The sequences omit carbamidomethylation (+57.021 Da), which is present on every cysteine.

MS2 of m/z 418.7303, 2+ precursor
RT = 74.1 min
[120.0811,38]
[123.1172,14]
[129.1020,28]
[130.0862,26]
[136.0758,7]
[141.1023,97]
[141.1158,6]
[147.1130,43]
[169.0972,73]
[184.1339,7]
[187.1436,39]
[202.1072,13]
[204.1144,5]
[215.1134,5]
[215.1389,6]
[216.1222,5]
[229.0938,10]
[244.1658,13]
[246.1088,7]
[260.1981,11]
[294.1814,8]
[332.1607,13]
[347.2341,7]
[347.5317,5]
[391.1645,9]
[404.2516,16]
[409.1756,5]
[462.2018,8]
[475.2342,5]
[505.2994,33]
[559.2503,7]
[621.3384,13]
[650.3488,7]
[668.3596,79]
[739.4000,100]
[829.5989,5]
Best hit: PAYTGSIK
Match probability: 99%
Mods: none
Theoretical neutral mass: 835.4440 Da
Precursor error: +2.5 ppm
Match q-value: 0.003
Protein match: Uncharacterized protein (RvY_17634-1, A0A1D1W2V1)
Residues: 118-125
Species: Ramazzottius varieornatus
Precursor neutral mass: 835.446 Da
Identified fragments:
129.1020: y1-H2O
130.0862: y1-NH3
136.0758: Y immonium
141.1023: a2
147.1130: y1
169.0972: b2
246.1088: int TGS
260.1981: y2
332.1607: b3
404.2516: y4
409.1756: int YTGS
505.2994: y5
559.2503: b6-H2O
650.3488: y6-H2O
668.3596: y6
739.4000: y7

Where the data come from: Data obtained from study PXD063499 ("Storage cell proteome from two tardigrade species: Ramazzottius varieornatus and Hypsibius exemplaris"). The study covers Ramazzottius varieornatus and Hypsibius exemplaris. Conditions of this sample: material: storage cells; treatment: starved 48 h. Peptides were produced with trypsin as the protease. The spectra come from Orbitrap Exploris 480, and fragmentation was by HCD.